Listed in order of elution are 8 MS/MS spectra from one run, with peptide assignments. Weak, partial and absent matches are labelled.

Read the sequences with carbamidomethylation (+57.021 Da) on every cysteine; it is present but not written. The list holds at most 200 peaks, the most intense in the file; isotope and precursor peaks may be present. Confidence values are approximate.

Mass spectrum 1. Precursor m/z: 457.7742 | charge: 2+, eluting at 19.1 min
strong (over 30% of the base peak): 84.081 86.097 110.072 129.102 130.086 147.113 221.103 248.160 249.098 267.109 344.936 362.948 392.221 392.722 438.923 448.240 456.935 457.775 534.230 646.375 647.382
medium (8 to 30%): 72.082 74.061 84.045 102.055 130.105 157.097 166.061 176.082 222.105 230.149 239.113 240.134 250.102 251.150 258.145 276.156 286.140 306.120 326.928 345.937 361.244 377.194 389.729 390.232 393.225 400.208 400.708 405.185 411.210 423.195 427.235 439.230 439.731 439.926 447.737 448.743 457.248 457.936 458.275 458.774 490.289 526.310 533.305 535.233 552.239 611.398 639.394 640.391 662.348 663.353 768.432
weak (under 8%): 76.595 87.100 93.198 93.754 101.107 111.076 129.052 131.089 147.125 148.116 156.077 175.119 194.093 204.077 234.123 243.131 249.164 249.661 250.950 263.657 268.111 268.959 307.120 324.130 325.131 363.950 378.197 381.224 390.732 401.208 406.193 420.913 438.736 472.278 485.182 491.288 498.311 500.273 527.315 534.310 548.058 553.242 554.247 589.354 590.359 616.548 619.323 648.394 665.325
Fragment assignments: y1 at 147.11 | y2 at 276.16 | b5 at 526.31 | b5^2+ at 263.66 | b6 at 639.39 | b7 at 768.43 | y1-H2O at 129.10 | y1-NH3 at 130.09 | y2-H2O at 258.15 | a1 at 101.11 | a6 at 611.40 | precursor^2+ at 457.78 | immonium E-H2O at 84.05 | immonium K-NH3 at 84.08 | immonium L/I at 86.10 | immonium E at 102.06 | immonium L/I 13C at 87.10 | y1-H2O 13C at 130.11 | y1-NH3 13C at 131.09 | y1 13C at 148.12 | precursor^2+ 13C at 458.28 | precursor^2+ 13C2 at 458.77 | b5 13C at 527.32
Rank 1: KGRPSLEK
How sure: very low
Other possibilities: GRNVVLEK (very low)
Looks chimeric with: EHGVEITK (2+, m/z 456.74): y2 at 248.16 | b2 at 267.11 | b3 at 324.13 | y3 at 361.24 | b4 at 423.20 | y4 at 490.29 | b5 at 552.24 | y5 at 589.35 | y6 at 646.38 | b6 at 665.33

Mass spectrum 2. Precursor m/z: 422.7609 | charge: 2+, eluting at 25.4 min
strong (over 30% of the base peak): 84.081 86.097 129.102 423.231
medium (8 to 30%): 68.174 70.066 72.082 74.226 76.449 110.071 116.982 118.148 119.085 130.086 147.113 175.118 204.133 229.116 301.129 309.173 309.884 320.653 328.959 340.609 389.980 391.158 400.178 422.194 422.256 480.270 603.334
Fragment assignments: none made
Rank 1: no reliable match

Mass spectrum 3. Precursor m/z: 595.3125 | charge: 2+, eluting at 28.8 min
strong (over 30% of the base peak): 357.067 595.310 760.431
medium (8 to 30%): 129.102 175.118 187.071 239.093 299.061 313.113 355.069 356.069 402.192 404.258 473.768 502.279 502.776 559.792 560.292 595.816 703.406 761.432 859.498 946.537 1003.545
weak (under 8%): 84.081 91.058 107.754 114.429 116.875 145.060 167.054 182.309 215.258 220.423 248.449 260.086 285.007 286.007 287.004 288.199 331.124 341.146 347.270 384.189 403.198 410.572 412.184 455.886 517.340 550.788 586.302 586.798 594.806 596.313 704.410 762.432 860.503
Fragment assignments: none made
Rank 1: not identified

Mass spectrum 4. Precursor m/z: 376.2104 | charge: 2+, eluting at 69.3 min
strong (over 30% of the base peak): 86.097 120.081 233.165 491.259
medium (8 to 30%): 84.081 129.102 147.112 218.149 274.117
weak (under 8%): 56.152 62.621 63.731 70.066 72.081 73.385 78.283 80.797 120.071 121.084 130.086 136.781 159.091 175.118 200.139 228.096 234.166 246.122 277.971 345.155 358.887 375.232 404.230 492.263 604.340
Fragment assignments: none made
Rank 1: no confident match

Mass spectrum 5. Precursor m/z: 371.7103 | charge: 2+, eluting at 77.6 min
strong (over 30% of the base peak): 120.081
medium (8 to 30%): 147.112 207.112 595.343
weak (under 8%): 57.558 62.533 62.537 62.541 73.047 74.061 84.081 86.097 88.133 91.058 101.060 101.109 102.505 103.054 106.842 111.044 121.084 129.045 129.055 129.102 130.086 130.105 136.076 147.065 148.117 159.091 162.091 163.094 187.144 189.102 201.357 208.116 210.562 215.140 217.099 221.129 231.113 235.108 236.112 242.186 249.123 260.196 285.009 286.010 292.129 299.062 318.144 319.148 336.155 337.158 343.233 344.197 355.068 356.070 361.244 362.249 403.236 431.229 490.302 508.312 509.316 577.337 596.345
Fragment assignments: none made
Rank 1: no reliable match

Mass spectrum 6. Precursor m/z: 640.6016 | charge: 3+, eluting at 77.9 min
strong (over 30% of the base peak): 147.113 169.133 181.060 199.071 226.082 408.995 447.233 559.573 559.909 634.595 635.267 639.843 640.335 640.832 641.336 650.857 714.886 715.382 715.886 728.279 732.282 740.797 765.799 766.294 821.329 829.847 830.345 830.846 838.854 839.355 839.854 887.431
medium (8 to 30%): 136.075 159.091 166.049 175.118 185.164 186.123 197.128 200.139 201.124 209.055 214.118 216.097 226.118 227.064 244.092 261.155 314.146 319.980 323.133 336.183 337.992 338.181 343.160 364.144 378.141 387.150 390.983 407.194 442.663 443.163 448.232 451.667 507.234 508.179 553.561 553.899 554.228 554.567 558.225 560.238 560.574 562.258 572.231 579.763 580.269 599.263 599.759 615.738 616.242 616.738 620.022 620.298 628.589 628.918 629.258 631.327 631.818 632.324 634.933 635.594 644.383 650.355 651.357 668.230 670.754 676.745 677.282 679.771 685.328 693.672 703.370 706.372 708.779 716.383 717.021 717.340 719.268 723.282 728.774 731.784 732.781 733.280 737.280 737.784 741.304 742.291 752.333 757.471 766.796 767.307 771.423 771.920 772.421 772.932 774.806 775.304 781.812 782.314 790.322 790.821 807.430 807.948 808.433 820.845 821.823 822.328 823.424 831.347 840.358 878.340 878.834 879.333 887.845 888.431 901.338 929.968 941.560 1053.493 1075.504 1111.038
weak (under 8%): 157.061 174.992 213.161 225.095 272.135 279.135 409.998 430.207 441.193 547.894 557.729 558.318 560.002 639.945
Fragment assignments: none made
Rank 1: unknown

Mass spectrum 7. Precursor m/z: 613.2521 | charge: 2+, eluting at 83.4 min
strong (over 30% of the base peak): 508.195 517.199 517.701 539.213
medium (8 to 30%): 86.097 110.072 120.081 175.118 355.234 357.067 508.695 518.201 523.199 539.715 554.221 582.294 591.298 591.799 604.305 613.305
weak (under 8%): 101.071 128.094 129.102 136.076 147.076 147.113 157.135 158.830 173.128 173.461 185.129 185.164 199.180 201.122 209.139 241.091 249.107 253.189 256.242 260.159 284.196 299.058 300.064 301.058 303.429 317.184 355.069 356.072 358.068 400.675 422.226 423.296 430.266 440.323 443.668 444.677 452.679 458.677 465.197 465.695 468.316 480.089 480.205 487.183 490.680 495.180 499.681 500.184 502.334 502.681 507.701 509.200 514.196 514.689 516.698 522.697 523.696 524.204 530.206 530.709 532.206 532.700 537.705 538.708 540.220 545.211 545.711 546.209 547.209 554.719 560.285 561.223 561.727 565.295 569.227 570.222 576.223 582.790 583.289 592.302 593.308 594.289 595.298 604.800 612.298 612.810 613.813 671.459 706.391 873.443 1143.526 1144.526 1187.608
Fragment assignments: none made
Rank 1: no reliable match

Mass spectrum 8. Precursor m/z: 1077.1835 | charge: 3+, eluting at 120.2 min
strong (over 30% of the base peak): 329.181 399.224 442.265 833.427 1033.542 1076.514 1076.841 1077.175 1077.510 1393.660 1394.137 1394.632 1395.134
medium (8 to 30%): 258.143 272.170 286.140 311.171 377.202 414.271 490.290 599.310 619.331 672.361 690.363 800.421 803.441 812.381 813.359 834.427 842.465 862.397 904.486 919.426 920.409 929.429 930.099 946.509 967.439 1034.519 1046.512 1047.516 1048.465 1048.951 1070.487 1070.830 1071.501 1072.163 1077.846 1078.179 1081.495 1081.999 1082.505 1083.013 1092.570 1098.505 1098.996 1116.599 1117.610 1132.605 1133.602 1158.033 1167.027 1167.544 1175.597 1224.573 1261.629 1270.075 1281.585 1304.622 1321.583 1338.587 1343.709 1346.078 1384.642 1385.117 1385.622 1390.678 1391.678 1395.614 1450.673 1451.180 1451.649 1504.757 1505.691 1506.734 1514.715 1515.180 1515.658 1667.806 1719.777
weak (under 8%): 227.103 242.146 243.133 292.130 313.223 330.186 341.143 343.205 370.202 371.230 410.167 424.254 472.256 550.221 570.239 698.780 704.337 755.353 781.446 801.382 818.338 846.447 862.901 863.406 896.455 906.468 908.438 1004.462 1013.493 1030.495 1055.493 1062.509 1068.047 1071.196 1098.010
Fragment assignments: none made
Rank 1: unidentified

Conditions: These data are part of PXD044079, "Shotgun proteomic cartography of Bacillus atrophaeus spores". organism=Bacillus atrophaeus ATCC 9372. The sample: strain: ATCC 9372; material: spores; extract: SDS-PAGE single band, trypsin digest. Enzymatic digestion was performed using trypsin. Which instrument? Q Exactive HF.